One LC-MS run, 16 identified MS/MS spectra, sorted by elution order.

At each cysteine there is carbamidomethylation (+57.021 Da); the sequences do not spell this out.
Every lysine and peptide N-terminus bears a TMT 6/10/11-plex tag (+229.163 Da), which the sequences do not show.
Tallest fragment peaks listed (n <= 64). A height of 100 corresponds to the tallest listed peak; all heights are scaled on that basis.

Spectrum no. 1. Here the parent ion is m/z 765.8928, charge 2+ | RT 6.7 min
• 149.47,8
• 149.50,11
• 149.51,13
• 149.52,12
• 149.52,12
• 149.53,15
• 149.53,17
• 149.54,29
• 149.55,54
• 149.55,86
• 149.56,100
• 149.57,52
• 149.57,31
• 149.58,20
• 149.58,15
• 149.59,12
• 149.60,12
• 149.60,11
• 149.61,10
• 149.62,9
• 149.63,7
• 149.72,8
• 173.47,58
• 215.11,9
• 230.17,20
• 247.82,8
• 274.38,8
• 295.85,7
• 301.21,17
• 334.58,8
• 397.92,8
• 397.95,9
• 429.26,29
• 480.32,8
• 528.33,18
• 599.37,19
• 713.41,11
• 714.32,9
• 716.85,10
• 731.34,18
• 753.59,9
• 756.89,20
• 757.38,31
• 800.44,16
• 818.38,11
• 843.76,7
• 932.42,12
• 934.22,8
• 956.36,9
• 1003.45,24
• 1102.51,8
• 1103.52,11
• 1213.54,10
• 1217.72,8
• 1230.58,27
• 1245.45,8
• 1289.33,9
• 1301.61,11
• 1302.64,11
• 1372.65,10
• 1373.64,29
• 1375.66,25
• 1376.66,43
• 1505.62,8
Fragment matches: 731.34 y8, 818.38 y9 +S, 932.42 y10 +N, 1003.45 y11 +A, 1102.51 y12 +V, 1230.58 y13 +Q, 301.21 b1 +A, 429.26 b2 +Q, 528.33 b3 +V, 599.37 b4 +A, 713.41 b5 +N, 800.44 b6 +S, 215.11 y2-NH3, 714.32 y8-NH3, 1213.54 y13-NH3, 756.89 precursor-H2O++, 757.38 precursor-NH3++, 230.17 tag ion, 1103.52 y12 13C
Peptide candidates:
  AQVANSPNSSGGGR - strong, 90%

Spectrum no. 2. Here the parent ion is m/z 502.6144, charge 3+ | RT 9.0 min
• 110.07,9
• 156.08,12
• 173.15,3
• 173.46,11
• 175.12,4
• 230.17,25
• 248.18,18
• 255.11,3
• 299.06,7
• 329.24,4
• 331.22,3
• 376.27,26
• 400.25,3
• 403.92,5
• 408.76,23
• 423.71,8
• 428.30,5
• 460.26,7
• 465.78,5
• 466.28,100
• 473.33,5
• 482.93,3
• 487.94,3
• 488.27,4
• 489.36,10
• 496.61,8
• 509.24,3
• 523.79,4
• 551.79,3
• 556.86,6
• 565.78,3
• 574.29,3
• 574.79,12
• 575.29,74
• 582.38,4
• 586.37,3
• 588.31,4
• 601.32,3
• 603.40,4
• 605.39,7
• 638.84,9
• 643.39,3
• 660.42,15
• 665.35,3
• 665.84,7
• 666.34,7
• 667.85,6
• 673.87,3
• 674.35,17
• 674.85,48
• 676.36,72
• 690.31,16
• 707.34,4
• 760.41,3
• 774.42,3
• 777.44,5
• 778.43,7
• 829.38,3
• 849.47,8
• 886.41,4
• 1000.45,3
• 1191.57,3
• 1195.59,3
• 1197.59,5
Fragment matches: 376.27 y1 +K, 489.36 y2 +L, 603.40 y3 +N, 660.42 y4 +G, 408.76 y5++ +R, 466.28 y6++ +D, 523.79 y7++ +D, 588.31 y8++ +E, 331.22 b1 +T, 460.26 b2 +E, 575.29 b3 +D, 690.31 b4 +D, 423.71 b5++ +R, 509.24 b7++ +GN, 565.78 b8++ +L, 586.37 y3-NH3, 643.39 y4-NH3, 400.25 y5-NH3++, 829.38 b5-NH3, 886.41 b6-NH3, 1000.45 b7-NH3, 496.61 precursor-H2O+++, 230.17 tag ion
Peptide candidates:
  TEDDRGNLK - very strong, 99%

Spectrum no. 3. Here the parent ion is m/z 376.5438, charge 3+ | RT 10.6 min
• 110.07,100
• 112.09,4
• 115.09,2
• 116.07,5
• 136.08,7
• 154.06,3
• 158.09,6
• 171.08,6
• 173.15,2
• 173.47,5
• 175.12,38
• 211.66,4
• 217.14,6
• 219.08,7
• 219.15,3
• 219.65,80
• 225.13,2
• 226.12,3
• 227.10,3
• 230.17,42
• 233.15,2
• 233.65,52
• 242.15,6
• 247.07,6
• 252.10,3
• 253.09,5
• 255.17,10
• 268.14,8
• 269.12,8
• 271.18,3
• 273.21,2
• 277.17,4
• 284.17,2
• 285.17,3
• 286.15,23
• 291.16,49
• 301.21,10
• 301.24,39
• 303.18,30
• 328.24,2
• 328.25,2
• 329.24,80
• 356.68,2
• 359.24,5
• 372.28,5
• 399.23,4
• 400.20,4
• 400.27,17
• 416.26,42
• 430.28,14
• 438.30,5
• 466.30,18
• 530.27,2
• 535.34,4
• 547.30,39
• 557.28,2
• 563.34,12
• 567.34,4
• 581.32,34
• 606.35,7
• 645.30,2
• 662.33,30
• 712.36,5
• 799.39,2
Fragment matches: 175.12 y1 +R, 303.18 y2 +Q, 416.26 y3 +I, 547.30 y4 +M, 662.33 y5 +D, 799.39 y6 +H, 400.20 y6++, 329.24 b1 +V, 466.30 b2 +H, 233.65 b2++, 581.32 b3 +D, 291.16 b3++, 712.36 b4 +M, 356.68 b4++, 158.09 y1-NH3, 285.17 y2-H2O, 286.15 y2-NH3, 399.23 y3-NH3, 530.27 y4-NH3, 645.30 y5-NH3, 301.24 a1, 438.30 a2, 219.08 int DM-CO, 242.15 int IQ, 247.07 int DM, 253.09 int HD, 110.07 immonium H, 112.09 immonium R-NH3, 230.17 tag ion
Peptide candidates:
  VHDMIQR - very strong, 99%
Probably mixed in: AVYHAALR/3 at m/z 377.23, with 359.24 y3, 400.27 b2, 430.28 y4, 563.34 b3, 567.34 y5

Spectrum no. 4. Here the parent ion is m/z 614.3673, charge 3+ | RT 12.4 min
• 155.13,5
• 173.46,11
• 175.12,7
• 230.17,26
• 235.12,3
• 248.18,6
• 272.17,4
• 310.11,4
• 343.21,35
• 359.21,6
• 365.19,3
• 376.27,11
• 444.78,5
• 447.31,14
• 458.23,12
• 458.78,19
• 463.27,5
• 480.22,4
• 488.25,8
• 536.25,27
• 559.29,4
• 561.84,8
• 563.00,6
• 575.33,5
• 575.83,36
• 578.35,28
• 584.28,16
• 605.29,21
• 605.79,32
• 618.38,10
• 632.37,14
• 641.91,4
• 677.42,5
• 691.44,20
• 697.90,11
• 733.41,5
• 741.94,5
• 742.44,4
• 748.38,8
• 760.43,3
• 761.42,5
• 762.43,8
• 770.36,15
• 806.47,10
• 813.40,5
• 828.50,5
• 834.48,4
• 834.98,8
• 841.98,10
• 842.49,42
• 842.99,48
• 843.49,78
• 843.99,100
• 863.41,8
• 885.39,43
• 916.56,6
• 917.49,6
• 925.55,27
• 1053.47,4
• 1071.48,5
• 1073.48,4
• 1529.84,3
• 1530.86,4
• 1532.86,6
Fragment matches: 376.27 y1 +K, 447.31 y2 +A, 578.35 y3 +M, 691.44 y4 +I, 828.50 y5 +H, 925.55 y6 +P, 463.27 y6++, 641.91 y7++ +K, 677.42 y8++ +A, 741.94 y9++ +E, 359.21 b1 +E, 488.25 b2 +E, 559.29 b3 +A, 916.56 b4 +K, 458.78 b4++, 575.83 b6++ +PH, 632.37 b7++ +I, 697.90 b8++ +M, 733.41 b9++ +A, 230.17 tag ion
Peptide candidates:
  EEAKPHIMAK - very strong, 99%

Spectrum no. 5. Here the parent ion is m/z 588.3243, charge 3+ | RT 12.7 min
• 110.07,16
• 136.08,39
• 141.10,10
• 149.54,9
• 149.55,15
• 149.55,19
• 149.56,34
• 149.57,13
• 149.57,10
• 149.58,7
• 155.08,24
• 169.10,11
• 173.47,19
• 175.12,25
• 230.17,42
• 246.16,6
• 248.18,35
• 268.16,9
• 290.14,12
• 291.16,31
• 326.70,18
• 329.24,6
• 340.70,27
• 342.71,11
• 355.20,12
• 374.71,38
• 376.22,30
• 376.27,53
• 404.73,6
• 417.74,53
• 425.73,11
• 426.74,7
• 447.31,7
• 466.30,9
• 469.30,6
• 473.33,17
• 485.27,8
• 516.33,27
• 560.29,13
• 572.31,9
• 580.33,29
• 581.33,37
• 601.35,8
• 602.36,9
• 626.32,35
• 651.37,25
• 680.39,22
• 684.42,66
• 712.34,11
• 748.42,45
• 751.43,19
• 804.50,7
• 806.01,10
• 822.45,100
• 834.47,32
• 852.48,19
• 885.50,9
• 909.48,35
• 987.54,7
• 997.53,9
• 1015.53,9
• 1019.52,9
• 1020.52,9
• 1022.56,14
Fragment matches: 376.27 y1 +K, 580.33 y3 +GM[Oxidation], 651.37 y4 +A, 748.42 y5 +P, 374.71 y5++, 329.24 b1 +V, 466.30 b2 +H, 581.33 b3 +D, 291.16 b3++, 680.39 b4 +V, 340.70 b4++, 751.43 b5 +A, 376.22 b5++, 852.48 b6 +T, 426.74 b6++, 1015.53 b7 +Y, 516.33 y3-CH4SO, 684.42 y5-CH4SO, 342.71 y5-CH4SO++, 834.47 b6-H2O, 417.74 b6-H2O++, 997.53 b7-H2O, 987.54 a7, 141.10 int PA-CO, 169.10 int PA, 110.07 immonium H, 136.08 immonium Y, 230.17 tag ion
Peptide candidates:
  VHDVATYPAGM[Oxidation]K - very strong, 99%

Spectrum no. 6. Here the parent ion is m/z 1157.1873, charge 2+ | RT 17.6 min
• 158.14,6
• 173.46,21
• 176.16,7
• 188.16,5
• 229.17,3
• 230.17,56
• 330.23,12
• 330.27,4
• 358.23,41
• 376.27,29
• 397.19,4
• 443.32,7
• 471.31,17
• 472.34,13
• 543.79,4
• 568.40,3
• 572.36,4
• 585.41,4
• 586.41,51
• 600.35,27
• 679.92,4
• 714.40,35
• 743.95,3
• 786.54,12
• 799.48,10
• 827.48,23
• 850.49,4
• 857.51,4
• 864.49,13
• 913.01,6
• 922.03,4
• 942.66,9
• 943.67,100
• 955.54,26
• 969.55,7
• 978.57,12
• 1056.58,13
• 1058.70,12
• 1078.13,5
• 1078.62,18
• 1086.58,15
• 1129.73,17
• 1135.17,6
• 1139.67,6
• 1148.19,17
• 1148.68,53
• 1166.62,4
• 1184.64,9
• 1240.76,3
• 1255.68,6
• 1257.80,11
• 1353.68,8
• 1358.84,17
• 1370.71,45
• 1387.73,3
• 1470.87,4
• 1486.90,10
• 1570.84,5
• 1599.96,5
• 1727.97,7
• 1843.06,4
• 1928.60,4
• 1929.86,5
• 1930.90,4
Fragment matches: 376.27 y1 +K, 586.41 y3 +PI, 943.67 y4 +K, 1058.70 y5 +D, 1129.73 y6 +A, 1257.80 y7 +Q, 1358.84 y8 +T, 679.92 y8++, 1486.90 y9 +Q, 743.95 y9++, 857.51 y11++ +NL, 1843.06 y12 +E, 922.03 y12++, 978.57 y13++ +I, 358.23 b1 +Q, 471.31 b2 +I, 600.35 b3 +E, 714.40 b4 +N, 827.48 b5 +L, 955.54 b6 +Q, 1056.58 b7 +T, 1184.64 b8 +Q, 1255.68 b9 +A, 1370.71 b10 +D, 1727.97 b11 +K, 864.49 b11++, 913.01 b12++ +P, 969.55 b13++ +I, 568.40 y3-H2O, 1240.76 y7-NH3, 1166.62 b8-H2O, 1353.68 b10-NH3, 330.23 a1, 443.32 a2, 572.36 a3, 799.48 a5, 1148.19 precursor-H2O++, 1148.68 precursor-NH3++, 230.17 tag ion
Peptide candidates:
  QIENLQTQADKPIK - very strong, 99%

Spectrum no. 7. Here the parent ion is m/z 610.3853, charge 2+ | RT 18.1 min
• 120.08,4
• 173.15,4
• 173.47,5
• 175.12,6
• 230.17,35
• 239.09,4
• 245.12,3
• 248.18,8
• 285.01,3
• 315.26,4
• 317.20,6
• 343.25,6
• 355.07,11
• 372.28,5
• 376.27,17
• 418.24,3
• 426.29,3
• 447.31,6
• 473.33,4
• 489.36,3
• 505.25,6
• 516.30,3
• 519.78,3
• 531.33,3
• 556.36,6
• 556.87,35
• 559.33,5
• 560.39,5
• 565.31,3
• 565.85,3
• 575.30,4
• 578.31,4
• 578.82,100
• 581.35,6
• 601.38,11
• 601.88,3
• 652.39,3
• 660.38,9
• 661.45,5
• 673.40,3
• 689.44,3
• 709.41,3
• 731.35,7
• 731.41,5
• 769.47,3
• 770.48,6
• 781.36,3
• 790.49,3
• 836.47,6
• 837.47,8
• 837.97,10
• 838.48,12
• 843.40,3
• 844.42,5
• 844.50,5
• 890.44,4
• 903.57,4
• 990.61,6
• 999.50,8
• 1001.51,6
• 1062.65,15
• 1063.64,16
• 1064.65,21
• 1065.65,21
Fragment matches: 376.27 y1 +K, 489.36 y2 +I, 560.39 y3 +A, 661.45 y4 +T, 790.49 y5 +E, 903.57 y6 +L, 317.20 b1 +S, 559.33 b3 +LE, 660.38 b4 +T, 731.41 b5 +A, 844.50 b6 +I, 531.33 a3, 601.38 precursor-H2O++, 601.88 precursor-NH3++, 230.17 tag ion
Peptide candidates:
  SLETAIK - strong, 95%

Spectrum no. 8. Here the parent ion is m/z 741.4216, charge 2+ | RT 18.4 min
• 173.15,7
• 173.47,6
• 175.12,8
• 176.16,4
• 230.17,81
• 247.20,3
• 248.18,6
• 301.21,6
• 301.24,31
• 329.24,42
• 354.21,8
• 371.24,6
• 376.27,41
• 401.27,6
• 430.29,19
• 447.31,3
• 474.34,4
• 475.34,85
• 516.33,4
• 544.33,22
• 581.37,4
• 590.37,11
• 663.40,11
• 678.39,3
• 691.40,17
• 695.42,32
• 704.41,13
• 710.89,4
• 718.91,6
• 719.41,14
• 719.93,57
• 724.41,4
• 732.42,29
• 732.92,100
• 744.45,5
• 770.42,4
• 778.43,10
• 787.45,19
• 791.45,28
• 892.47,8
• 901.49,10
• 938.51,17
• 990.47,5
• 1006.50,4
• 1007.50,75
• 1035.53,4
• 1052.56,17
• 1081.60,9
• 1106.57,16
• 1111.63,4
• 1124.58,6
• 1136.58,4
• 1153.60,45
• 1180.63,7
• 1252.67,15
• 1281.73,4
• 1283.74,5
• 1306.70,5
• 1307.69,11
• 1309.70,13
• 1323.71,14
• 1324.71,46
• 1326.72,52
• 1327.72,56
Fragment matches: 376.27 y1 +K, 475.34 y2 +V, 590.37 y3 +D, 704.41 y4 +N, 791.45 y5 +S, 938.51 y6 +F, 1052.56 y7 +N, 1153.60 y8 +T, 329.24 b1 +V, 430.29 b2 +T, 544.33 b3 +N, 691.40 b4 +F, 778.43 b5 +S, 892.47 b6 +N, 1007.50 b7 +D, 1106.57 b8 +V, 1035.53 y7-NH3, 1136.58 y8-NH3, 990.47 b7-NH3, 301.24 a1, 516.33 a3, 663.40 a4, 732.42 precursor-H2O++, 230.17 tag ion
Peptide candidates:
  VTNFSNDVK - very strong, 99%

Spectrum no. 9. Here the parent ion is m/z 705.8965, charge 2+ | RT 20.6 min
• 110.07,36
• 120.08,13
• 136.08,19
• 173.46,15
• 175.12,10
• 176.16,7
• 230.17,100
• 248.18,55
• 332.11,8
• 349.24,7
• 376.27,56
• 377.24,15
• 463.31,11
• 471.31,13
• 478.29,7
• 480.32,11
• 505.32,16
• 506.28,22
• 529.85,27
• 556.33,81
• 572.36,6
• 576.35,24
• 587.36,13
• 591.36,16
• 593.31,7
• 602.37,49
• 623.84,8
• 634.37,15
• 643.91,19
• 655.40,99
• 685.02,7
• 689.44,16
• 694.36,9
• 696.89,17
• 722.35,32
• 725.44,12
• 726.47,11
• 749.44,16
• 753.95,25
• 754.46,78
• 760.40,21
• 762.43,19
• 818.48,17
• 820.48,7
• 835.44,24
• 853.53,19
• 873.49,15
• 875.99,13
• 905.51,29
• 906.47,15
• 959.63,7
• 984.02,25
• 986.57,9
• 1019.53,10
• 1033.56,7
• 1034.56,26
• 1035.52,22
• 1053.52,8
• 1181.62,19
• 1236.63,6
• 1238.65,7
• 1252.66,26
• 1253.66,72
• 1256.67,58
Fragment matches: 376.27 y1 +K, 505.32 y2 +E, 576.35 y3 +A, 689.44 y4 +I, 818.48 y5 +E, 905.51 y6 +S, 1034.56 y7 +E, 377.24 b1 +F, 506.28 b2 +E, 593.31 b3 +S, 722.35 b4 +E, 835.44 b5 +I, 906.47 b6 +A, 1035.52 b7 +E, 349.24 a1, 478.29 a2, 694.36 a4, 696.89 precursor-H2O++, 120.08 immonium F, 230.17 tag ion
Peptide candidates:
  FESEIAEK - very strong, 99%
Probably mixed in: GIAYQQEFGAAGTGASK/3 at m/z 705.38, with 463.31 y2, 471.31 b3, 591.36 y4, 634.37 b4, 749.44 y6, 762.43 b5, 820.48 y7, 1019.53 b7

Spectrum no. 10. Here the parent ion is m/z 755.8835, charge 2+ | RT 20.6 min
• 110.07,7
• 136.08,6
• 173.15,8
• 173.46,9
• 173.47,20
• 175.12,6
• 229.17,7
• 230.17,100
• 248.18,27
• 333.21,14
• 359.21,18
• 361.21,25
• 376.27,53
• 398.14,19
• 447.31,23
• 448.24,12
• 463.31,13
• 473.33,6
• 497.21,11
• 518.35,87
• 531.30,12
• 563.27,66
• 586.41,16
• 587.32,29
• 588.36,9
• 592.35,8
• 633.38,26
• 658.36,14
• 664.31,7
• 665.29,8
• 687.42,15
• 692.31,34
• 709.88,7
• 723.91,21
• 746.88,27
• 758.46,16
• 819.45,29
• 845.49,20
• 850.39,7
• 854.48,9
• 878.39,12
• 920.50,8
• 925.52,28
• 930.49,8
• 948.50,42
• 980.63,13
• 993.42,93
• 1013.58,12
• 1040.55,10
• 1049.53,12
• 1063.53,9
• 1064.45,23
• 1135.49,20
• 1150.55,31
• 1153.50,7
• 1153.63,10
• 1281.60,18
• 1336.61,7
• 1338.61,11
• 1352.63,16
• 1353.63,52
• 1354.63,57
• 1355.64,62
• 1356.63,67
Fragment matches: 376.27 y1 +K, 447.31 y2 +A, 518.35 y3 +A, 633.38 y4 +D, 819.45 y5 +W, 948.50 y6 +E, 1063.53 y7 +D, 1150.55 y8 +S, 361.21 b1 +M, 448.24 b2 +S, 563.27 b3 +D, 692.31 b4 +E, 878.39 b5 +W, 993.42 b6 +D, 1064.45 b7 +A, 1135.49 b8 +A, 930.49 y6-H2O, 333.21 a1, 664.31 a4, 850.39 a5, 746.88 precursor-H2O++, 230.17 tag ion
Peptide candidates:
  MSDEWDAAK - very strong, 99%

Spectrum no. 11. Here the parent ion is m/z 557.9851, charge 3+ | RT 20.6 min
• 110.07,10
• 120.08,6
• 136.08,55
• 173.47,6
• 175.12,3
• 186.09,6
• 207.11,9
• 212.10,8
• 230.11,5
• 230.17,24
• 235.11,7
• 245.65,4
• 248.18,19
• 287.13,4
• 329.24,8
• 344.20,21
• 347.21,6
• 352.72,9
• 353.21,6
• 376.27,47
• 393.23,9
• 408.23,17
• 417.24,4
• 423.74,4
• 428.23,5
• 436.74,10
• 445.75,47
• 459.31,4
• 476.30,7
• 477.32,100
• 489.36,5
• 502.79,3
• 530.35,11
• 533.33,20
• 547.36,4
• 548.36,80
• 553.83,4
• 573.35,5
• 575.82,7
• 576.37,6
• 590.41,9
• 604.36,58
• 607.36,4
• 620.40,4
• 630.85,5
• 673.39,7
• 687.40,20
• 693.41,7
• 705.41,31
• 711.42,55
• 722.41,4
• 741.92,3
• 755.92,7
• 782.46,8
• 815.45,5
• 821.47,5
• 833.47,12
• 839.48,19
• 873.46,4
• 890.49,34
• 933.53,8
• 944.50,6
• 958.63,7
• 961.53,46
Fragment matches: 376.27 y1 +K, 477.32 y2 +T, 548.36 y3 +A, 711.42 y4 +Y, 782.46 y5 +A, 839.48 y6 +G, 329.24 b1 +V, 476.30 b2 +F, 533.33 b3 +G, 604.36 b4 +A, 705.41 b5 +T, 833.47 b6 +Q, 890.49 b7 +G, 961.53 b8 +A, 459.31 y2-H2O, 530.35 y3-H2O, 693.41 y4-H2O, 347.21 y4-H2O++, 821.47 y6-H2O, 687.40 b5-H2O, 815.45 b6-H2O, 873.46 b7-NH3, 944.50 b8-NH3, 576.37 a4, 933.53 a8, 186.09 int QG, 207.11 int AY-CO, 212.10 int TQ-H2O, 230.11 int TQ, 235.11 int AY, 287.13 int TQG, 120.08 immonium F, 136.08 immonium Y, 230.17 tag ion
Peptide candidates:
  VFGATQGAYATK - very strong, 99%

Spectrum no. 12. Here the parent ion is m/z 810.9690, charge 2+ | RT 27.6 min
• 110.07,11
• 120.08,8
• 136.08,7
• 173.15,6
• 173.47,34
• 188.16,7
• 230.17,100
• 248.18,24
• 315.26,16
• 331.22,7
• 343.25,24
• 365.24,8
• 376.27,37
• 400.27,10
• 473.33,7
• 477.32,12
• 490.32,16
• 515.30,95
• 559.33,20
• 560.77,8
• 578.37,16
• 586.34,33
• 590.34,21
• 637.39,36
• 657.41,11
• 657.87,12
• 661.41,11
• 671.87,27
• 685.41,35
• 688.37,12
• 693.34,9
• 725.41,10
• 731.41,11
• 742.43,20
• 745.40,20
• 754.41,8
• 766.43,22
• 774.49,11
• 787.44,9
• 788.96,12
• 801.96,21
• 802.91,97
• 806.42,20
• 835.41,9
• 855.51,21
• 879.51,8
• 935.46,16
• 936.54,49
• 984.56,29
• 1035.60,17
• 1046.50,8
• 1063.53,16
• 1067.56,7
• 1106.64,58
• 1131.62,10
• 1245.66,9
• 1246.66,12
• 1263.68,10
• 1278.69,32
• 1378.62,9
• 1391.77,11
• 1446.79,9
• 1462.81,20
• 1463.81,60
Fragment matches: 376.27 y1 +K, 490.32 y2 +N, 637.39 y3 +F, 766.43 y4 +E, 879.51 y5 +L, 936.54 y6 +G, 1035.60 y7 +V, 1106.64 y8 +A, 1278.69 y10 +GD, 343.25 b1 +L, 400.27 b2 +G, 515.30 b3 +D, 586.34 b4 +A, 685.41 b5 +V, 742.43 b6 +G, 855.51 b7 +L, 984.56 b8 +E, 1131.62 b9 +F, 1245.66 b10 +N, 315.26 a1, 657.41 a5, 801.96 precursor-H2O++, 120.08 immonium F, 230.17 tag ion, 1246.66 b10 13C
Peptide candidates:
  LGDAVGLEFNK - very strong, 99%

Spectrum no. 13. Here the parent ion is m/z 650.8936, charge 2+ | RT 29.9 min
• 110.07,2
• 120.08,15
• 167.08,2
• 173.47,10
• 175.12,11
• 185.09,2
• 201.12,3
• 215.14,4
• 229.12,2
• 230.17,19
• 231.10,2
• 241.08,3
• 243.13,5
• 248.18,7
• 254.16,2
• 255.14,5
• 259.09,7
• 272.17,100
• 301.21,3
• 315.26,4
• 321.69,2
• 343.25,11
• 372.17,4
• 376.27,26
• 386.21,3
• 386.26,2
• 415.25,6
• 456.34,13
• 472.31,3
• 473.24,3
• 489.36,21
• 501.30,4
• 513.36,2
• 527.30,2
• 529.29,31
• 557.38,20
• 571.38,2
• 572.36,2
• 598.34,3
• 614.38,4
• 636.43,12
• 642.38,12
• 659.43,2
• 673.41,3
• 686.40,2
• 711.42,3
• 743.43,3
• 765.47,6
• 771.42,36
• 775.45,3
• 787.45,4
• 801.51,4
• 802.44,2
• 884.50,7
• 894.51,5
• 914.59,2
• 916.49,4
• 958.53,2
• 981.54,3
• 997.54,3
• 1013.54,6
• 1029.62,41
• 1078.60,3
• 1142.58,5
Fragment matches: 175.12 y1 +R, 272.17 y2 +P, 958.53 y8, 343.25 b1 +L, 456.34 b2 +I, 557.38 b3 +T, 801.51 b5 +PF, 914.59 b6 +I, 1029.62 b7 +D, 254.16 y2-H2O, 255.14 y2-NH3, 636.43 b4-H2O, 315.26 a1, 642.38 precursor-NH3++, 201.12 int ID-CO, 215.14 int IT, 229.12 int ID, 473.24 int PFID, 120.08 immonium F, 230.17 tag ion
Peptide candidates:
  LITPFIDPR - very strong, 99%

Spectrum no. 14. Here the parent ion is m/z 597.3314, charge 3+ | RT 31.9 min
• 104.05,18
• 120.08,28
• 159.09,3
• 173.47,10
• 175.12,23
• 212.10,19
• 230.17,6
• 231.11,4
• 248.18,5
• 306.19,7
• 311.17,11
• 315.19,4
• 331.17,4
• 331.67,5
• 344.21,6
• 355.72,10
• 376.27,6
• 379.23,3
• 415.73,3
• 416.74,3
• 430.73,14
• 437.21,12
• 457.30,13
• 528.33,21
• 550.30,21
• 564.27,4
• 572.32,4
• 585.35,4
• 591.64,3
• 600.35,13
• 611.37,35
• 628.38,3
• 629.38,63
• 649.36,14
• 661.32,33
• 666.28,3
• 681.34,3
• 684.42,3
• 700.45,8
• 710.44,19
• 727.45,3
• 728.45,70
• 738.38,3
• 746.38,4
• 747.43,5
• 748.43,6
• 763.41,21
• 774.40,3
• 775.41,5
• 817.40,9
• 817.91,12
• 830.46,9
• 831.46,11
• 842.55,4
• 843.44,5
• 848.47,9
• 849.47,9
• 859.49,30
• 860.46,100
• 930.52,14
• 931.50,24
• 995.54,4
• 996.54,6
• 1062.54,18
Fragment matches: 175.12 y1 +R, 437.21 y3 +FD, 550.30 y4 +L, 649.36 y5 +V, 763.41 y6 +N, 860.46 y7 +P, 430.73 y7++, 931.50 y8 +A, 1062.54 y9 +M, 344.21 b1 +N, 457.30 b2 +L, 528.33 b3 +A, 629.38 b4 +T, 728.45 b5 +V, 859.49 b6 +M, 930.52 b7 +A, 746.38 y6-NH3, 843.44 y7-NH3, 611.37 b4-H2O, 710.44 b5-H2O, 700.45 a5, 212.10 int PN, 311.17 int PNV, 104.05 immonium M, 120.08 immonium F, 230.17 tag ion
Peptide candidates:
  NLATVMAPNVLFDR - very strong, 99%

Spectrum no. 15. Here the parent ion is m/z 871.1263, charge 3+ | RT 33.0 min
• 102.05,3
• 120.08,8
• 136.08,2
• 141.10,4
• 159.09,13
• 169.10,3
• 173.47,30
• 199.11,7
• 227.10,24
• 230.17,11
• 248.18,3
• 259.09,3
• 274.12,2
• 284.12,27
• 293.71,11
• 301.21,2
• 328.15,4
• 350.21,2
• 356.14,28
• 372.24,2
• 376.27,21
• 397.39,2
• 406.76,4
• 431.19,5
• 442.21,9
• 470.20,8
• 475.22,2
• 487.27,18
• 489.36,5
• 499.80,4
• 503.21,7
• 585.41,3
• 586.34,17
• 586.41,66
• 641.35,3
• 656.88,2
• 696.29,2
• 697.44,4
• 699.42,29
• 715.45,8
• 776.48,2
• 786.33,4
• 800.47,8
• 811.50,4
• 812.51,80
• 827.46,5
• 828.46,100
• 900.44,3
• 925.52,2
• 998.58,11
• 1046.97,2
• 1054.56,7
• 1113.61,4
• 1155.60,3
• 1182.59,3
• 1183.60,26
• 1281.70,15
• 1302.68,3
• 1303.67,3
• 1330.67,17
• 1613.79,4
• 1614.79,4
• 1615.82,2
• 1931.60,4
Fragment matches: 376.27 y1 +K, 489.36 y2 +L, 586.41 y3 +P, 293.71 y3++, 715.45 y4 +E, 812.51 y5 +P, 406.76 y5++, 998.58 y6 +W, 499.80 y6++, 1113.61 y7 +D, 1281.70 y9 +PA, 641.35 y9++, 301.21 b1 +A, 372.24 b2 +A, 487.27 b3 +D, 586.34 b4 +V, 699.42 b5 +L, 828.46 b6 +E, 925.52 b7 +P, 1054.56 b8 +E, 1183.60 b9 +E, 1330.67 b10 +F, 1613.79 b13 +PAD, 697.44 y4-H2O, 800.47 a6, 1302.68 a10, 141.10 int PA-CO, 169.10 int PA, 199.11 int EP-CO, 227.10 int EP, 259.09 int EE, 284.12 int PAD, 356.14 int EPE, 431.19 int FPAD, 470.20 int PADW, 503.21 int PEEF, 696.29 int PADWPE, 102.05 immonium E, 120.08 immonium F, 159.09 immonium W, 230.17 tag ion, 1614.79 b13 13C
Peptide candidates:
  AADVLEPEEFPADWPEPLK - very strong, 99%

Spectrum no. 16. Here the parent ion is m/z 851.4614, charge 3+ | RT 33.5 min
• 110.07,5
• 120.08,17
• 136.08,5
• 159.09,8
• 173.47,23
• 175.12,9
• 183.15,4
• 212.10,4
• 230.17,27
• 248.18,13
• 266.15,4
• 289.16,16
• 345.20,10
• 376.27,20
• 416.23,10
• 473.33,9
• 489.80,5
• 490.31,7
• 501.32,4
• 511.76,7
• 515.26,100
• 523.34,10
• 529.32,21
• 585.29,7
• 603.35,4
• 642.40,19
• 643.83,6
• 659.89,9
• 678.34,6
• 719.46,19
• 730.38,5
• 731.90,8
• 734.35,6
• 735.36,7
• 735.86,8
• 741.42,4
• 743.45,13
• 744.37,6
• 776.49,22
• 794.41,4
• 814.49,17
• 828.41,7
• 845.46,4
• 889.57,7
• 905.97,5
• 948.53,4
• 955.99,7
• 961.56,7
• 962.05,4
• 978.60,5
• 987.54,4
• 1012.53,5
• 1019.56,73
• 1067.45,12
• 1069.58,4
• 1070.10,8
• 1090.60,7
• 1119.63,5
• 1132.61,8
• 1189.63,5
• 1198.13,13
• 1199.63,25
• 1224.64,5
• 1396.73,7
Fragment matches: 175.12 y1 +R, 289.16 y2 +N, 515.26 y4 +PE, 987.54 y6 +KD, 731.90 y11++, 955.99 y15++, 1012.53 y16++ +I, 345.20 b1 +D, 416.23 b2 +A, 529.32 b3 +L, 642.40 b4 +I, 743.45 b5 +T, 814.49 b6 +A, 961.56 b7 +F, 1090.60 b8 +E, 962.05 b14++, 1019.56 b15++ +D, 1132.61 b17++ +PE, 1189.63 b18++ +N, 501.32 a3, 845.46 precursor-H2O+++, 120.08 immonium F, 230.17 tag ion
Peptide candidates:
  DALITAFESGAFLKDPENR - very strong, 99%

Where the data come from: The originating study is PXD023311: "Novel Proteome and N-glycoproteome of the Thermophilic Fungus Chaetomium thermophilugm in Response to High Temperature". The sample comes from Thermochaetoides thermophila. Conditions of this sample: strain: CGMCC 3.17990; material: mycelium; medium: CCM medium; time: 3 days growth; temperature: 30, 50 and 55 °C mixed in one TMT set; fraction: 6. Protease used: trypsin. Spectra from Q Exactive Plus, fragmentation method HCD.